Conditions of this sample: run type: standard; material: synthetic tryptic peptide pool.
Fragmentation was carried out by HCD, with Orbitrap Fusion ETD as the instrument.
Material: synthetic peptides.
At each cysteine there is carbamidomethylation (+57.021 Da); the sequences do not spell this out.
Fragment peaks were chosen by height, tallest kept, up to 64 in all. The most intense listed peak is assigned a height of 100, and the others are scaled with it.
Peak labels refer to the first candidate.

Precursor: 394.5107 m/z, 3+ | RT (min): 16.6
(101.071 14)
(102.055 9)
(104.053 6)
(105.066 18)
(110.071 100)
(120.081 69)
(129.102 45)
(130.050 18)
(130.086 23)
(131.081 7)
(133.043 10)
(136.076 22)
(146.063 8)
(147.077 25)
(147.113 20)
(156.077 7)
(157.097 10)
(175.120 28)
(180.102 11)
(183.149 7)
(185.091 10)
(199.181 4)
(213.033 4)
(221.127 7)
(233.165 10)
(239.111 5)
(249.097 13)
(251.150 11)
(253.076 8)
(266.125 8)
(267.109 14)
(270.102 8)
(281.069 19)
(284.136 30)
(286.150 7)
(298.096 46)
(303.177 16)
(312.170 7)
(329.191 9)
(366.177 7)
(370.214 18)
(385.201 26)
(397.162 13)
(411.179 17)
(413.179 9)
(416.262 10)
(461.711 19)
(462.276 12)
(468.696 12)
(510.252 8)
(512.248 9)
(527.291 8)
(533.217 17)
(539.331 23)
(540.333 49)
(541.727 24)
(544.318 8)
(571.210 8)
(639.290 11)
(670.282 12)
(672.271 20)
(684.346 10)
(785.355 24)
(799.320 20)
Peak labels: y1 = 147.077 | y2 = 284.136 | y3 = 413.179 | y4 = 512.248 | y5 = 672.271 | y6 = 785.355 | y7++ = 461.711 | y8++ = 541.727 | b3 = 397.162 | b4 = 510.252 | b5 = 670.282 | y1-NH3 = 130.050 | y2-H2O = 266.125 | y2-NH3 = 267.109 | y8-NH3++ = 533.217 | internal VEH = 366.177 | internal CHL = 411.179 | internal CHLC = 571.210 | Imm-Q = 101.071 | Imm-E = 102.055 | Imm-H = 110.071 | Imm-C(cam) = 133.043
Candidate: VCHLCVEHQ, very high
Chemical formula: C48H76N16O15S2 | Mass error: -1.2 ppm | Observed mass: 1180.510 Da | Stretches of unproven order: none